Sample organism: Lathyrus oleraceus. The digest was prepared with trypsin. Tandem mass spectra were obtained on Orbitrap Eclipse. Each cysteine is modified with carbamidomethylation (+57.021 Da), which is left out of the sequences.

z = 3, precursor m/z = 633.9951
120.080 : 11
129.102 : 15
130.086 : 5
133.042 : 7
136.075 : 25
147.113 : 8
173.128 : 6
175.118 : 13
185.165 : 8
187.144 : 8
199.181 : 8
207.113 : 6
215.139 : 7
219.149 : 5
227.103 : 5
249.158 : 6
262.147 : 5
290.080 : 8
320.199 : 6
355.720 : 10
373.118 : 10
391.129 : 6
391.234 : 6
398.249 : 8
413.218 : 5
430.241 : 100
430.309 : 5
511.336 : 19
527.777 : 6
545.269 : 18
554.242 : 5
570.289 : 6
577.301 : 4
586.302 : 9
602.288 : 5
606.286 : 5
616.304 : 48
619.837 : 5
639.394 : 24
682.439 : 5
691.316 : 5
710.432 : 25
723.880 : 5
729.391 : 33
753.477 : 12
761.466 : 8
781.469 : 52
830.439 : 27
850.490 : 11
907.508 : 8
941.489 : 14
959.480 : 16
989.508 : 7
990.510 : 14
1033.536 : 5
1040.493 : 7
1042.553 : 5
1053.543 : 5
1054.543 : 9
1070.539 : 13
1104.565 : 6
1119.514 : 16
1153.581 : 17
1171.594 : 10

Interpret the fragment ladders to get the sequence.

At charge 3+, a precursor m/z of 633.9951 gives a neutral mass of 1898.963 Da.

With water plus a proton (19.018) as the starting point, the y ladder from the C-terminus reads:
y1 175.118: +156.100 = R
y2 262.147: +87.029 = S
y4 430.241: +168.094 = a gap that fits A + P (order open)
y5 545.269: +115.028 = D
y6 616.304: +71.035 = A
y7 729.391: +113.087 = L/I
y8 830.439: +101.048 = T
y9 959.480: +129.041 = E
y10 1119.514: +160.034 = C(+57.02)
The whole peptide (MH+) lies 780.46 above the last y ion, matching an unassigned stretch

b series, N-terminal end first, starting from the mass of a proton (1.007):
b? 398.249: +397.242 = an unassigned stretch
b? 511.336: +113.087 = L/I
b? 639.394: +128.058 = Q
b? 710.432: +71.038 = A
b? 781.469: +71.037 = A
b? 941.489: +160.020 = C(+57.02)
b? 1070.539: +129.050 = E
b? 1171.594: +101.055 = T

From these steps alone: <397.242>LQAACETLAD<168.094>SR. Any L could be I.

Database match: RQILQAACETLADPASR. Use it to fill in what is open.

Gap 397.242 -> RQI (397.244)
Gap 168.094 -> PA (168.090)
Total: 1898.963 Da calculated, 1898.963 Da from the precursor.

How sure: 99%
Explained peaks:
imm. C(cam)	133.042
y1	175.118
internal TL-CO	187.144
y4-NH3++	207.113
internal TL	215.139
y2	262.147
internal CE	290.080
b5++	320.199
b6++	355.720
internal CET-H2O	373.118
internal CET	391.129
b7++	391.234
b3	398.249
y4-NH3	413.218
y4	430.241
b4	511.336
y5	545.269
b10-H2O++	577.301
b10++	586.302
y6	616.304
b5	639.394
a6	682.439
b6	710.432
y7	729.391
a7	753.477
b7	781.469
y8	830.439
b8	941.489
y9	959.480
a9	1042.553
b9	1070.539
y10	1119.514
b10-H2O	1153.581
b10	1171.594